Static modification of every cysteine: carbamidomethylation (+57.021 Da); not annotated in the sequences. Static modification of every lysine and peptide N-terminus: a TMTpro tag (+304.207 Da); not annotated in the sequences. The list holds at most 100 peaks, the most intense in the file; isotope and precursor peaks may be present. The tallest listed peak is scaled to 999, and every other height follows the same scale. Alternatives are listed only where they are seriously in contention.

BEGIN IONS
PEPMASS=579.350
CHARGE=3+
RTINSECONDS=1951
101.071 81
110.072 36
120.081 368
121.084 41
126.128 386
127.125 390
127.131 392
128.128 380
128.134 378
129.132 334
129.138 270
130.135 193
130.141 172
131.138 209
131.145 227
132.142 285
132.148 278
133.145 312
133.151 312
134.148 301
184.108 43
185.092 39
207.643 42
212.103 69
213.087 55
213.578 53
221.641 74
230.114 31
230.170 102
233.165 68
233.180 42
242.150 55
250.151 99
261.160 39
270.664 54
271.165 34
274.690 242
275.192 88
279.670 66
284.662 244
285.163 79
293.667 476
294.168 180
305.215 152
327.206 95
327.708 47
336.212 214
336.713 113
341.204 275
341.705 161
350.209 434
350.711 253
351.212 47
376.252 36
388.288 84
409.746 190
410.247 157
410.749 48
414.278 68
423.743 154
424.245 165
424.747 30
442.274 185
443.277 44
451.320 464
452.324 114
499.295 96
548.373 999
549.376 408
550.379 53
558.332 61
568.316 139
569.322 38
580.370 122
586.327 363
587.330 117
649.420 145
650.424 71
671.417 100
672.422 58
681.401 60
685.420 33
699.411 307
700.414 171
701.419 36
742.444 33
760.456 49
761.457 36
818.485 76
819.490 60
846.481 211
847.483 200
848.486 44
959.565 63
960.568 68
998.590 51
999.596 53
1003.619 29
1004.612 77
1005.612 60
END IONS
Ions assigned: 451.320 is y1 +K, 548.373 is y2 +P, 274.690 is y2(2+), 649.420 is y3 +T, 442.274 is b1 +H, 221.641 is b1(2+), 499.295 is b2 +G, 250.151 is b2(2+), 586.327 is b3 +S, 293.667 is b3(2+), 699.411 is b4 +L, 350.209 is b4(2+), 846.481 is b5 +F, 423.743 is b5(2+), 959.565 is b6 +L, 760.456 is y4-17, 568.316 is b3-18, 284.662 is b3-18(2+), 681.401 is b4-18, 341.204 is b4-18(2+), 414.278 is a1, 558.332 is a3, 671.417 is a4, 818.485 is a5, 212.103 is QT-18 internal, 230.114 is QT internal, 233.165 is LF-28 internal, 242.150 is LQ internal, 261.160 is LF internal, 101.071 is imm. Q, 110.072 is imm. H, 120.081 is imm. F, 305.215 is tag ion, 126.128 is tag reporter, 127.125 is tag reporter, 127.131 is tag reporter, 128.128 is tag reporter, 128.134 is tag reporter, 129.132 is tag reporter, 129.138 is tag reporter, 130.135 is tag reporter, 130.141 is tag reporter, 131.138 is tag reporter, 131.145 is tag reporter, 132.142 is tag reporter, 132.148 is tag reporter, 133.145 is tag reporter, 133.151 is tag reporter, 134.148 is tag reporter, 121.084 is imm. F isotope, 275.192 is y2(2+) isotope, 285.163 is b3-18(2+) isotope, 294.168 is b3(2+) isotope, 341.705 is b4-18(2+) isotope, 350.711 is b4(2+) isotope, 351.212 is b4(2+) 2nd isotope, 424.245 is b5(2+) isotope, 424.747 is b5(2+) 2nd isotope, 443.277 is b1 isotope, 452.324 is y1 isotope, 549.376 is y2 isotope, 550.379 is y2 2nd isotope, 569.322 is b3-18 isotope, 587.330 is b3 isotope, 650.424 is y3 isotope, 672.422 is a4 isotope, 700.414 is b4 isotope, 701.419 is b4 2nd isotope, 761.457 is y4-17 isotope, 819.490 is a5 isotope, 847.483 is b5 isotope, 848.486 is b5 2nd isotope, 960.568 is b6 isotope
Peptide matches:
#1 HGSLFLQTPK (near certain)
Modifications: only the fixed ones | Elemental formula: C68[13C]14H132N16[15N]4O20 | Intensity explained: 87% | Backbone bonds with an ion: 9 of 9 | Protein match: L-lactate dehydrogenase B chain (LDHB, P07195) | Position in protein: 68-77 | Observed mass: 1735.028 Da | Termini: one end was not made by the enzyme | Order not fixed by the main ion series: none

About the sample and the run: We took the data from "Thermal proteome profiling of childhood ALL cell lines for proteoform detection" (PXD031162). The sample was taken from Homo sapiens. Recorded for this sample: material: cells; health: childhood B cell precursor acute lymphoblastic leukemia; extract: soluble protein after heat treatment; fraction: 56. Digestion: trypsin. The instrument was Q Exactive HF, and the fragmentation method was HCD.